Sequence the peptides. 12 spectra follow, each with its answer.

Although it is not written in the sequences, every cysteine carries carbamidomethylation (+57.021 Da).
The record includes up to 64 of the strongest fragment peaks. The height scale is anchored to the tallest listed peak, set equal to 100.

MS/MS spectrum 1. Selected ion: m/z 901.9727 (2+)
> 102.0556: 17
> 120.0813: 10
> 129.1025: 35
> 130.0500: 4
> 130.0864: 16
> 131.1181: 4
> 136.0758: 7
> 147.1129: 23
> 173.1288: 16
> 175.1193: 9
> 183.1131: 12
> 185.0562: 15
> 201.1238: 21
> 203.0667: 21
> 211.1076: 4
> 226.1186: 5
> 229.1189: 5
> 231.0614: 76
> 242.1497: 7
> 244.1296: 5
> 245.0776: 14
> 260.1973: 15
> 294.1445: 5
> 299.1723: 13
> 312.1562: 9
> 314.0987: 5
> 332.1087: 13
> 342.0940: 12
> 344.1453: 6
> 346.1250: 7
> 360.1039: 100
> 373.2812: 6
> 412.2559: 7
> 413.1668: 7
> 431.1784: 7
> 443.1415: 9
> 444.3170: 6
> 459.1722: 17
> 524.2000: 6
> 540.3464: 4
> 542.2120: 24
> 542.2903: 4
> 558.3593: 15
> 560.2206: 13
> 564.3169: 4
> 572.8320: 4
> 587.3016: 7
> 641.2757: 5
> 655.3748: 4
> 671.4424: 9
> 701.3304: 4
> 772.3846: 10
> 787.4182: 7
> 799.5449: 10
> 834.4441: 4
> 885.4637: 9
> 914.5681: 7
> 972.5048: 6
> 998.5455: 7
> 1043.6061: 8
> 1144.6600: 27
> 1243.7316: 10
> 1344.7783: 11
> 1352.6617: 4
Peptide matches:
- DDEVTVTEDKINALIK (prob. 0.99)
Peak assignments:
| m/z | ion |
|---|---|
| 102.0556 | immonium E |
| 129.1025 | y1-18 |
| 130.0864 | y1-17 |
| 147.1129 | y1 |
| 173.1288 | VT-28 internal |
| 183.1131 | VT-18 internal |
| 201.1238 | VT internal |
| 203.0667 | a2 |
| 211.1076 | EV-18 internal |
| 229.1189 | EV internal |
| 231.0614 | b2 |
| 244.1296 | DK internal |
| 245.0776 | DE internal |
| 260.1973 | y2 |
| 299.1723 | INA internal |
| 332.1087 | a3 |
| 342.0940 | b3-18 |
| 344.1453 | DEV internal |
| 346.1250 | TED internal |
| 360.1039 | b3 |
| 373.2812 | y3 |
| 412.2559 | INAL internal |
| 431.1784 | a4 |
| 444.3170 | y4 |
| 459.1722 | b4 |
| 542.2120 | b5-18 |
| 558.3593 | y5 |
| 560.2206 | b5 |
| 564.3169 | y10-17^2 |
| 572.8320 | y10^2 |
| 641.2757 | b6-18 |
| 671.4424 | y6 |
| 772.3846 | b14^2 |
| 799.5449 | y7 |
| 914.5681 | y8 |
| 1043.6061 | y9 |
| 1144.6600 | y10 |
| 1243.7316 | y11 |
| 1344.7783 | y12 |

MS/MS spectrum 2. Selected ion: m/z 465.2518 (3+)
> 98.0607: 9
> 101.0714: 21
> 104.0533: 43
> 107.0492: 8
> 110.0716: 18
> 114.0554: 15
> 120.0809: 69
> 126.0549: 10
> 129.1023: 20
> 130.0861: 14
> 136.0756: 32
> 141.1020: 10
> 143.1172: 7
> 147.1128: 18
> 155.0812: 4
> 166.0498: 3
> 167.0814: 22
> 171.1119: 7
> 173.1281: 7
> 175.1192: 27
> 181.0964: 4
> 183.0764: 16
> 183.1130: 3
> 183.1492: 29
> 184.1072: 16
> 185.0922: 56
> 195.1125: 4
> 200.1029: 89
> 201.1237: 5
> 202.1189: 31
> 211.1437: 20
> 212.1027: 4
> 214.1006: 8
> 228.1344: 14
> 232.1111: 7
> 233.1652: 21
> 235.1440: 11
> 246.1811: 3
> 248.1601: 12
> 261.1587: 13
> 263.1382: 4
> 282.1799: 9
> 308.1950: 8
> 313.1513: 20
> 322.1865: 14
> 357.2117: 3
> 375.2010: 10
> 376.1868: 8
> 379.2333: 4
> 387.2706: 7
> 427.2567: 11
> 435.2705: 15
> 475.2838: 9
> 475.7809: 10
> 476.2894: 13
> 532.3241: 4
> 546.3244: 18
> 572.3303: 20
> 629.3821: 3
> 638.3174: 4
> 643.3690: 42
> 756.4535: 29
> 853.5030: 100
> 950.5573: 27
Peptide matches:
- (+42.01)-AAQMPPLAHIFR (prob. 0.99)
Peak assignments:
| m/z | ion |
|---|---|
| 101.0714 | immonium Q |
| 104.0533 | immonium M |
| 110.0716 | immonium H |
| 114.0554 | b1 |
| 120.0809 | immonium F |
| 167.0814 | b2-18 |
| 175.1192 | y1 |
| 183.1492 | PL-28 internal |
| 185.0922 | b2 |
| 195.1125 | PP internal |
| 200.1029 | AQ internal |
| 211.1437 | PL internal |
| 233.1652 | IF-28 internal |
| 261.1587 | IF internal |
| 282.1799 | PLA internal |
| 308.1950 | PPL internal |
| 313.1513 | b3 |
| 322.1865 | y2 |
| 379.2333 | PPLA internal |
| 427.2567 | y7^2 |
| 435.2705 | y3 |
| 475.7809 | y8^2 |
| 532.3241 | PLAHI internal |
| 572.3303 | y4 |
| 643.3690 | y5 |
| 756.4535 | y6 |
| 853.5030 | y7 |
| 950.5573 | y8 |

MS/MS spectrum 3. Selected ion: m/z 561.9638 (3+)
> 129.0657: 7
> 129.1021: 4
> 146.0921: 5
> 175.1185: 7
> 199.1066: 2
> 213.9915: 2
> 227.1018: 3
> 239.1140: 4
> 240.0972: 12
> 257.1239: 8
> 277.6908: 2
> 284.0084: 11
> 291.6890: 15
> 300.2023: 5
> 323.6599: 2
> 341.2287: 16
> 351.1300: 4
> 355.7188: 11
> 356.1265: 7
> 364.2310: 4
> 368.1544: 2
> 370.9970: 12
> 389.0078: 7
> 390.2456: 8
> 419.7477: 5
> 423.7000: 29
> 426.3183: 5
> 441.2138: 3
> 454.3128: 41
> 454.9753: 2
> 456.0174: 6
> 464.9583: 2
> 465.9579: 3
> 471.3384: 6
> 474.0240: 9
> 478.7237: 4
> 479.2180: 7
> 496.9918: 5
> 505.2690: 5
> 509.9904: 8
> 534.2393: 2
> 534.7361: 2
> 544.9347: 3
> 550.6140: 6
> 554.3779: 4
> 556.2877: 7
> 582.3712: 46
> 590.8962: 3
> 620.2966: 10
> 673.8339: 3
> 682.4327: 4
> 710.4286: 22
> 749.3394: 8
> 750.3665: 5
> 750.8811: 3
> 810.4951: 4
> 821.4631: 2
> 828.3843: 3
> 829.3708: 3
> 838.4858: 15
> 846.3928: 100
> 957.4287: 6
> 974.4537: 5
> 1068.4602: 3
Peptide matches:
- RALLQQQPEDDSKR (prob. 0.99)
Peak assignments:
| m/z | ion |
|---|---|
| 175.1185 | y1 |
| 199.1066 | PE-28 internal |
| 227.1018 | PE internal |
| 257.1239 | QQ internal |
| 291.6890 | b5^2 |
| 341.2287 | b3 |
| 355.7188 | b6^2 |
| 390.2456 | y3 |
| 419.7477 | b7^2 |
| 423.7000 | y7^2 |
| 426.3183 | a4 |
| 454.3128 | b4 |
| 478.7237 | y8-18^2 |
| 479.2180 | y8-17^2 |
| 505.2690 | y4 |
| 554.3779 | a5 |
| 556.2877 | precursor-17^3 |
| 582.3712 | b5 |
| 620.2966 | y5 |
| 682.4327 | a6 |
| 710.4286 | b6 |
| 749.3394 | y6 |
| 810.4951 | a7 |
| 821.4631 | b7-17 |
| 828.3843 | y7-18 |
| 829.3708 | y7-17 |
| 838.4858 | b7 |
| 846.3928 | y7 |
| 957.4287 | y8-17 |
| 974.4537 | y8 |

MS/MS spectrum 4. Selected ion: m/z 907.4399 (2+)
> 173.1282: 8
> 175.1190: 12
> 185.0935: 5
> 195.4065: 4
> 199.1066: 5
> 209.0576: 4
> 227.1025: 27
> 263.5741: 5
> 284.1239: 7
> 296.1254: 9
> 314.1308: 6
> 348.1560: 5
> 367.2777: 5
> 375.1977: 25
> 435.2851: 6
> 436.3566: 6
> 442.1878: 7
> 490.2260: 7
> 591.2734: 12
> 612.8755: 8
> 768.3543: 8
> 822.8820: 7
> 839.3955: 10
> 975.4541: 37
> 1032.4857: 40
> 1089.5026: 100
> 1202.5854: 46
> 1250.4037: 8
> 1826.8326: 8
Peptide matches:
- LGPESQLGGPGMVTDAER (prob. 0.90)
Peak assignments:
| m/z | ion |
|---|---|
| 175.1190 | y1 |
| 199.1066 | PE-28 internal |
| 227.1025 | PE internal |
| 284.1239 | GPE internal |
| 375.1977 | y3 |
| 490.2260 | y4 |
| 591.2734 | y5 |
| 975.4541 | y9 |
| 1032.4857 | y10 |
| 1089.5026 | y11 |
| 1202.5854 | y12 |

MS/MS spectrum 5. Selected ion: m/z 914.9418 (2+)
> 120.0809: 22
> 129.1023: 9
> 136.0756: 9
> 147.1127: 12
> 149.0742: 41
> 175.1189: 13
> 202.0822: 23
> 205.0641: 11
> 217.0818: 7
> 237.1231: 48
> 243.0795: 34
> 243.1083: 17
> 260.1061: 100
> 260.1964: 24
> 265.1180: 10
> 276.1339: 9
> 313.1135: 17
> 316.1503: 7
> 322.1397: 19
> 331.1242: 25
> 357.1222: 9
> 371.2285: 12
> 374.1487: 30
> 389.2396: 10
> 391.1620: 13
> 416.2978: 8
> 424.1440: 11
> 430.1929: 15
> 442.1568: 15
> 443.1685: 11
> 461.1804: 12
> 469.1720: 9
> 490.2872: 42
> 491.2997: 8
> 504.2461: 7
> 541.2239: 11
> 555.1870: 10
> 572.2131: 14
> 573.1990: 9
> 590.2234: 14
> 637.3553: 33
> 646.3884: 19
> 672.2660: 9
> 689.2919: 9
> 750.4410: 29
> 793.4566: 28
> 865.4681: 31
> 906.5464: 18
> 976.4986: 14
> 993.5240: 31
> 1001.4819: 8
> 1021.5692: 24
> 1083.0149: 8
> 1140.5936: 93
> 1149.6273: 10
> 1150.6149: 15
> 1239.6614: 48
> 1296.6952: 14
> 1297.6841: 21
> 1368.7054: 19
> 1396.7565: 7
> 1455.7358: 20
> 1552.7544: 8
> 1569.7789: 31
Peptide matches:
- MQNSEVFQDLFTELK (prob. 0.99)
Peak assignments:
| m/z | ion |
|---|---|
| 120.0809 | immonium F |
| 129.1023 | y1-18 |
| 147.1127 | y1 |
| 202.0822 | NS internal |
| 217.0818 | SE internal |
| 243.0795 | b2-17 |
| 243.1083 | QN internal |
| 260.1061 | b2 |
| 260.1964 | y2 |
| 276.1339 | FQ internal |
| 313.1135 | NSE-18 internal |
| 316.1503 | SEV internal |
| 331.1242 | NSE internal |
| 357.1222 | b3-17 |
| 371.2285 | y3-18 |
| 374.1487 | b3 |
| 389.2396 | y3 |
| 391.1620 | FQD internal |
| 430.1929 | NSEV internal |
| 443.1685 | b4-18 |
| 461.1804 | b4 |
| 490.2872 | y4 |
| 504.2461 | EVFQ internal |
| 572.2131 | b5-18 |
| 573.1990 | b5-17 |
| 590.2234 | b5 |
| 637.3553 | y5 |
| 672.2660 | b6-17 |
| 689.2919 | b6 |
| 750.4410 | y6 |
| 865.4681 | y7 |
| 976.4986 | y8-17 |
| 993.5240 | y8 |
| 1140.5936 | y9 |
| 1239.6614 | y10 |
| 1368.7054 | y11 |
| 1455.7358 | y12 |
| 1552.7544 | y13-17 |
| 1569.7789 | y13 |

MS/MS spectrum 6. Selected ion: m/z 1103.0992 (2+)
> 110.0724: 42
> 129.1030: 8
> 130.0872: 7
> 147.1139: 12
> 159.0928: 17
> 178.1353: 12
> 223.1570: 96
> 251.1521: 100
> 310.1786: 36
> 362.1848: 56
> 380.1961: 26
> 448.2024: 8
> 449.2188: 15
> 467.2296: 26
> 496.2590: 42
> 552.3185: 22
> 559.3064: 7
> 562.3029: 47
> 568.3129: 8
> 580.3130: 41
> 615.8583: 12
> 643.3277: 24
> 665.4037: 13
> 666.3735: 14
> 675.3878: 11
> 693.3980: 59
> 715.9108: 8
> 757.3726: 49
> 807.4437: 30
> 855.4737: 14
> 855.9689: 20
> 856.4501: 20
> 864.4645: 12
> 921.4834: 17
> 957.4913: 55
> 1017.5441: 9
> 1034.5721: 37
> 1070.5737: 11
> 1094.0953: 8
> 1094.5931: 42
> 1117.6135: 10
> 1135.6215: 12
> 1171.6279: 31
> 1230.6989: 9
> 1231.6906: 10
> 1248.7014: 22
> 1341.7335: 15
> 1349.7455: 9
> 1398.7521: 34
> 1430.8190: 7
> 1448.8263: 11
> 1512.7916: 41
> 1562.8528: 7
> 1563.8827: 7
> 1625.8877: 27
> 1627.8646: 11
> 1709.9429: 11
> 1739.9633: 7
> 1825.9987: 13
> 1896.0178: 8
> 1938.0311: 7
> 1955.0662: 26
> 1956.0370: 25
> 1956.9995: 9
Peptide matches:
- HIESLLNGGITITVNFWYK (prob. 0.99)
Peak assignments:
| m/z | ion |
|---|---|
| 110.0724 | immonium H |
| 129.1030 | y1-18 |
| 130.0872 | y1-17 |
| 147.1139 | y1 |
| 159.0928 | immonium W |
| 223.1570 | a2 |
| 251.1521 | b2 |
| 310.1786 | y2 |
| 362.1848 | b3-18 |
| 380.1961 | b3 |
| 448.2024 | NFW internal |
| 449.2188 | b4-18 |
| 467.2296 | b4 |
| 496.2590 | y3 |
| 552.3185 | a5 |
| 559.3064 | b11-18^2 |
| 562.3029 | b5-18 |
| 568.3129 | b11^2 |
| 580.3130 | b5 |
| 643.3277 | y4 |
| 665.4037 | a6 |
| 666.3735 | b13-18^2 |
| 675.3878 | b13^2 |
| 693.3980 | b6 |
| 715.9108 | b14-18^2 |
| 757.3726 | y5 |
| 807.4437 | b7 |
| 855.4737 | b16^2 |
| 855.9689 | b16^2 isotope |
| 856.4501 | y6 |
| 864.4645 | b8 |
| 921.4834 | b9 |
| 957.4913 | y7 |
| 1017.5441 | b10-17 |
| 1034.5721 | b10 |
| 1070.5737 | y8 |
| 1094.0953 | precursor-18^2 |
| 1094.5931 | precursor-17^2 |
| 1117.6135 | b11-18 |
| 1135.6215 | b11 |
| 1171.6279 | y9 |
| 1230.6989 | b12-18 |
| 1231.6906 | b12-17 |
| 1248.7014 | b12 |
| 1341.7335 | y11 |
| 1349.7455 | b13 |
| 1398.7521 | y12 |
| 1430.8190 | b14-18 |
| 1448.8263 | b14 |
| 1512.7916 | y13 |
| 1562.8528 | b15 |
| 1625.8877 | y14 |
| 1709.9429 | b16 |
| 1825.9987 | y16 |
| 1896.0178 | b17 |
| 1938.0311 | y17-17 |

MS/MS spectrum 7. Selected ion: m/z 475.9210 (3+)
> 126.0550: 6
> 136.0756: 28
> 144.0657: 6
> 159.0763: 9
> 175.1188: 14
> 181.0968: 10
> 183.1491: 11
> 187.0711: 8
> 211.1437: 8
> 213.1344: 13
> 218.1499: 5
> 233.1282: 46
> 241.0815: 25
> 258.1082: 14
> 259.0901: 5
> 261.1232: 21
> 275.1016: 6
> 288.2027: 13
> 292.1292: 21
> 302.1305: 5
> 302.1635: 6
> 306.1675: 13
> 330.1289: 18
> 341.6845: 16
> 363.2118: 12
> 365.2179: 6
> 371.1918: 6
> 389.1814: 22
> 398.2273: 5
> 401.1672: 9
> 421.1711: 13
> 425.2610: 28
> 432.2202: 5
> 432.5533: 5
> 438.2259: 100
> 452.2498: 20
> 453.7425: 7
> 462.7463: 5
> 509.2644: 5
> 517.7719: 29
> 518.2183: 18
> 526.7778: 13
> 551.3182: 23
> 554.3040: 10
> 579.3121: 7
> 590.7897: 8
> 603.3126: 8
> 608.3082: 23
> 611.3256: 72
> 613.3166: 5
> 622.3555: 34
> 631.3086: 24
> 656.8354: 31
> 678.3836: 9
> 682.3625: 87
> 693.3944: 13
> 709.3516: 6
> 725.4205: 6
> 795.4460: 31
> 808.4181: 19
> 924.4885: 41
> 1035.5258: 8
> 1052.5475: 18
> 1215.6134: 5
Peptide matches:
- IPYQEIAGEHLR (prob. 0.99)
Peak assignments:
| m/z | ion |
|---|---|
| 136.0756 | immonium Y |
| 159.0763 | GE-28 internal |
| 175.1188 | y1 |
| 183.1491 | a2 |
| 187.0711 | GE internal |
| 211.1437 | b2 |
| 213.1344 | y3^2 |
| 233.1282 | PY-28 internal |
| 258.1082 | QE internal |
| 261.1232 | PY internal |
| 288.2027 | y2 |
| 292.1292 | YQ internal |
| 306.1675 | y5^2 |
| 341.6845 | y6^2 |
| 371.1918 | QEI internal |
| 389.1814 | PYQ internal |
| 398.2273 | y7^2 |
| 421.1711 | YQE internal |
| 425.2610 | y3 |
| 438.2259 | y11^3 |
| 453.7425 | y8-18^2 |
| 462.7463 | y8^2 |
| 517.7719 | y9-18^2 |
| 526.7778 | y9^2 |
| 554.3040 | y4 |
| 603.3126 | a5 |
| 608.3082 | y10^2 |
| 611.3256 | y5 |
| 631.3086 | b5 |
| 656.8354 | y11^2 |
| 682.3625 | y6 |
| 795.4460 | y7 |
| 924.4885 | y8 |
| 1035.5258 | y9-17 |
| 1052.5475 | y9 |
| 1215.6134 | y10 |

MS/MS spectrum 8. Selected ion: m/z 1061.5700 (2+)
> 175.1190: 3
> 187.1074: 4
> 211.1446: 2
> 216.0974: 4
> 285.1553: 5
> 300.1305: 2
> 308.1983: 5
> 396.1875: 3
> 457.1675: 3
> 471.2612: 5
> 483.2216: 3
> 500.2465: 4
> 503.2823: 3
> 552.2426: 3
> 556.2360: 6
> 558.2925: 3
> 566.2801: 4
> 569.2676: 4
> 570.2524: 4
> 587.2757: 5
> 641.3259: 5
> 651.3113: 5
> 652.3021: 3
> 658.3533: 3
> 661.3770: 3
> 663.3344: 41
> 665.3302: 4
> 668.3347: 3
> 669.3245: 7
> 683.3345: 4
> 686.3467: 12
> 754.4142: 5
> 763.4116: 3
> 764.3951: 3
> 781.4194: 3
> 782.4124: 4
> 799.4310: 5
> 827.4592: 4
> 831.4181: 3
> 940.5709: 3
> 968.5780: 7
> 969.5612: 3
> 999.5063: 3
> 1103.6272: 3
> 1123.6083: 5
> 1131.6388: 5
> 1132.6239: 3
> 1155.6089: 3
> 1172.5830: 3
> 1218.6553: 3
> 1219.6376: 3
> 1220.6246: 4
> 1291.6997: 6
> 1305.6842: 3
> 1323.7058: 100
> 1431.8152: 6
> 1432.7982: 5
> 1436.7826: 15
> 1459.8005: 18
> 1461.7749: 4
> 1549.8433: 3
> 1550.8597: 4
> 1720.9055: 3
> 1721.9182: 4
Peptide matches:
- VSSQGNLIPARPAPAPPLYSS (prob. 0.99)
Peak assignments:
| m/z | ion |
|---|---|
| 187.1074 | b2 |
| 211.1446 | IP internal |
| 216.0974 | SQ internal |
| 285.1553 | GNL internal |
| 300.1305 | QGN internal |
| 308.1983 | PPL internal |
| 471.2612 | PPLY internal |
| 556.2360 | b6-17 |
| 558.2925 | PPLYS internal |
| 566.2801 | y5 |
| 658.3533 | a7 |
| 663.3344 | y6 |
| 668.3347 | b7-18 |
| 669.3245 | b7-17 |
| 686.3467 | b7 |
| 781.4194 | b8-18 |
| 782.4124 | b8-17 |
| 799.4310 | b8 |
| 827.4592 | b17^2 |
| 831.4181 | y8 |
| 999.5063 | y10 |
| 1123.6083 | b11 |
| 1155.6089 | y11 |
| 1291.6997 | b13 |
| 1305.6842 | y13-18 |
| 1323.7058 | y13 |
| 1436.7826 | y14 |
| 1459.8005 | b15 |
| 1549.8433 | y15 |
| 1550.8597 | y15 isotope |
| 1720.9055 | y17 |
| 1721.9182 | y17 isotope |

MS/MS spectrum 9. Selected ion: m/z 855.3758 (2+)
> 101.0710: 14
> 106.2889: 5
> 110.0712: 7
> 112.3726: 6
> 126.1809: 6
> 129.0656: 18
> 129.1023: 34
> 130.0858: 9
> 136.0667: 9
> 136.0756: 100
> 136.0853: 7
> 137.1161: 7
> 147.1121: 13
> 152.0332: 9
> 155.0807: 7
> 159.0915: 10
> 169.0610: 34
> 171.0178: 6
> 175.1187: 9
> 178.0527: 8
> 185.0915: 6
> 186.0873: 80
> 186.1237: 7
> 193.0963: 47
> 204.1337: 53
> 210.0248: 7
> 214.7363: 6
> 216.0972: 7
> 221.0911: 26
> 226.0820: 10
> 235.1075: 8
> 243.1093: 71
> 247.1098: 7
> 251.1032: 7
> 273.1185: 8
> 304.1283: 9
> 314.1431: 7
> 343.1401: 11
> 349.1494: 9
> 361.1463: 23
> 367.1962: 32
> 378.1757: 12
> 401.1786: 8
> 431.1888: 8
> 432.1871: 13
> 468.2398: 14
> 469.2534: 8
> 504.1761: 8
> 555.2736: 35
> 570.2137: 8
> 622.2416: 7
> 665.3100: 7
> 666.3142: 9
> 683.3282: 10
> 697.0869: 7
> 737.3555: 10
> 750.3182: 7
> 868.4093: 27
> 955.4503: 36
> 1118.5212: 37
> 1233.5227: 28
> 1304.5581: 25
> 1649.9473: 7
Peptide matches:
- GQGYADYSGQQSTYGK (prob. 0.99)
Peak assignments:
| m/z | ion |
|---|---|
| 101.0710 | immonium Q |
| 129.1023 | y1-18 |
| 130.0858 | y1-17 |
| 136.0756 | immonium Y |
| 147.1121 | y1 |
| 169.0610 | b2-17 |
| 186.0873 | b2 |
| 186.1237 | y2-18 |
| 193.0963 | GY-28 internal |
| 204.1337 | y2 |
| 216.0972 | QS internal |
| 221.0911 | GY internal |
| 226.0820 | b3-17 |
| 235.1075 | YA internal |
| 243.1093 | b3 |
| 251.1032 | YS internal |
| 273.1185 | SGQ internal |
| 314.1431 | GQQ internal |
| 349.1494 | QGY internal |
| 367.1962 | y3 |
| 401.1786 | SGQQ internal |
| 468.2398 | y4 |
| 555.2736 | y5 |
| 666.3142 | y6-17 |
| 683.3282 | y6 |
| 868.4093 | y8 |
| 955.4503 | y9 |
| 1118.5212 | y10 |
| 1233.5227 | y11 |
| 1304.5581 | y12 |

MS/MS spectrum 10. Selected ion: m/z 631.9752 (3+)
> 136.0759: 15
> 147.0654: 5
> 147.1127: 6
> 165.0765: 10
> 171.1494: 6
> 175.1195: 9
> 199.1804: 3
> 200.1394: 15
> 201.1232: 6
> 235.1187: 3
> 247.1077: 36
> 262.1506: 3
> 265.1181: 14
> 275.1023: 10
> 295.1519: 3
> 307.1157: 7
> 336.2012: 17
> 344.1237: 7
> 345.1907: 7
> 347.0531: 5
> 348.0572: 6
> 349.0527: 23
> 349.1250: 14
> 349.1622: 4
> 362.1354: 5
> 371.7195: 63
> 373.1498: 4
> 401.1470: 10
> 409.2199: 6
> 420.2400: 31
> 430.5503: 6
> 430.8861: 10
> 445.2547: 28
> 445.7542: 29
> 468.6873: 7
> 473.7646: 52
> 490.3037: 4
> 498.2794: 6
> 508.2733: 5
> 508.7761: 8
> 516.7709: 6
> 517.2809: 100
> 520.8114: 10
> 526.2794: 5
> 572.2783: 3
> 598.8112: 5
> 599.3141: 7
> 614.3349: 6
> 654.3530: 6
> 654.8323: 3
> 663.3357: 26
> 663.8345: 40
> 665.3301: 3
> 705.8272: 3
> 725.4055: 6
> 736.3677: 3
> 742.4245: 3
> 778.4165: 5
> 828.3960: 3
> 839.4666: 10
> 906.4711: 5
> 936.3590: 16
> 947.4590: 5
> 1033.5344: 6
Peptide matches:
- (+43.01)-HEMKEYSGFAGVSRPR (prob. 0.99)
Peak assignments:
| m/z | ion |
|---|---|
| 136.0759 | immonium Y |
| 175.1195 | y1 |
| 336.2012 | y6^2 |
| 371.7195 | y7^2 |
| 445.2547 | y8^2 |
| 445.7542 | y8^2 isotope |
| 473.7646 | y9^2 |
| 498.2794 | y4-17 |
| 508.2733 | y10-18^2 |
| 517.2809 | y10^2 |
| 598.8112 | y11^2 |
| 599.3141 | y11^2 isotope |
| 663.3357 | y12^2 |
| 663.8345 | y12^2 isotope |
| 725.4055 | y7-17 |
| 742.4245 | y7 |
| 947.4590 | precursor^2 |

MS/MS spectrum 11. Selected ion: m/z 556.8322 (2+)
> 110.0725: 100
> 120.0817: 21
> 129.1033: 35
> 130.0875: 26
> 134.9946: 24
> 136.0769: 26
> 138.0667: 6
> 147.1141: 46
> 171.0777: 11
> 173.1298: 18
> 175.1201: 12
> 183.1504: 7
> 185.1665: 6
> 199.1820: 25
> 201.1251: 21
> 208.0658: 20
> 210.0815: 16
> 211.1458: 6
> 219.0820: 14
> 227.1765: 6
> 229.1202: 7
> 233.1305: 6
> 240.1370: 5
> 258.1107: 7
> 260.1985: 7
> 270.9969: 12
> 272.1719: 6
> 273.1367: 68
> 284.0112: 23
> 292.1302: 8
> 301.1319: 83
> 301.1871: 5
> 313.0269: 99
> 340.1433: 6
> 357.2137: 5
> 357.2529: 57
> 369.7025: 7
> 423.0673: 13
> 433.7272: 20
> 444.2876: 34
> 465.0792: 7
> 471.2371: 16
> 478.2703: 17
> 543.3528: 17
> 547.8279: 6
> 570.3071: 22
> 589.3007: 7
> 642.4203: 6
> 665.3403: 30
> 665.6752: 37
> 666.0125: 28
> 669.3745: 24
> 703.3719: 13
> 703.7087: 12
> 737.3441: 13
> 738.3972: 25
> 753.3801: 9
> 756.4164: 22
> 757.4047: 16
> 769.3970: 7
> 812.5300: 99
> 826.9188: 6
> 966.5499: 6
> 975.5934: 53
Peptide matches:
- HYGLVVSPLK (prob. 0.99)
Peak assignments:
| m/z | ion |
|---|---|
| 110.0725 | immonium H |
| 129.1033 | y1-18 |
| 130.0875 | y1-17 |
| 136.0769 | immonium Y |
| 147.1141 | y1 |
| 183.1504 | PL-28 internal |
| 211.1458 | PL internal |
| 260.1985 | y2 |
| 273.1367 | a2 |
| 301.1319 | b2 |
| 340.1433 | b3-18 |
| 357.2529 | y3 |
| 369.7025 | b7-18^2 |
| 444.2876 | y4 |
| 471.2371 | b4 |
| 543.3528 | y5 |
| 547.8279 | precursor-18^2 |
| 570.3071 | b5 |
| 642.4203 | y6 |
| 669.3745 | b6 |
| 738.3972 | b7-18 |
| 756.4164 | b7 |
| 812.5300 | y8 |
| 966.5499 | b9 |
| 975.5934 | y9 |

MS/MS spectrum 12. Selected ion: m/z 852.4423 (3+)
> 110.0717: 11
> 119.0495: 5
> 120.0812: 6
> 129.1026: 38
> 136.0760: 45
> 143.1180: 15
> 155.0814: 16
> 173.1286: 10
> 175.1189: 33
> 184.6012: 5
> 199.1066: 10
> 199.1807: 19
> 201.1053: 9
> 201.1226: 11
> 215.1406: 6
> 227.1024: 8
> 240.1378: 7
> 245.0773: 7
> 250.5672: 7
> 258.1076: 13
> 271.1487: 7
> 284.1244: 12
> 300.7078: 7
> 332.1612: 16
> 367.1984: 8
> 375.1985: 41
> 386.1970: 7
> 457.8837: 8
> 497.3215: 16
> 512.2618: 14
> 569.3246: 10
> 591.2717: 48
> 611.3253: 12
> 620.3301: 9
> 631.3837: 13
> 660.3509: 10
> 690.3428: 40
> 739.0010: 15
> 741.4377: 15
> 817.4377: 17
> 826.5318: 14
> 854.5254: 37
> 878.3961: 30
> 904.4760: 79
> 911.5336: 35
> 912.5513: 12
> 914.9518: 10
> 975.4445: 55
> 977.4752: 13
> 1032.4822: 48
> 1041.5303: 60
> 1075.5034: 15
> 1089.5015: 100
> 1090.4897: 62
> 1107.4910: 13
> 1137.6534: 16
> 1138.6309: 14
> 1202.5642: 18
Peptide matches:
- IINRPFLGPESQLGGPGMVTDAER isolated at M+1 (prob. 0.90)
Peak assignments:
| m/z | ion |
|---|---|
| 120.0812 | immonium F |
| 155.0814 | GP internal |
| 173.1286 | VT-28 internal |
| 175.1189 | y1 |
| 199.1066 | PE-28 internal |
| 199.1807 | a2 |
| 201.1226 | VT internal |
| 227.1024 | PE internal |
| 271.1487 | NR internal |
| 284.1244 | GPE internal |
| 332.1612 | MVT internal |
| 375.1985 | y3 |
| 497.3215 | b4 |
| 569.3246 | b10^2 |
| 591.2717 | y5 |
| 690.3428 | y6 |
| 741.4377 | b6 |
| 826.5318 | a7 |
| 854.5254 | b7 |
| 878.3961 | y8 |
| 911.5336 | b8 |
| 975.4445 | y9 |
| 1032.4822 | y10 |
| 1089.5015 | y11 |
| 1137.6534 | b10 |
| 1202.5642 | y12 |

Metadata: Sample organism: Homo sapiens. Fragmentation technique: HCD.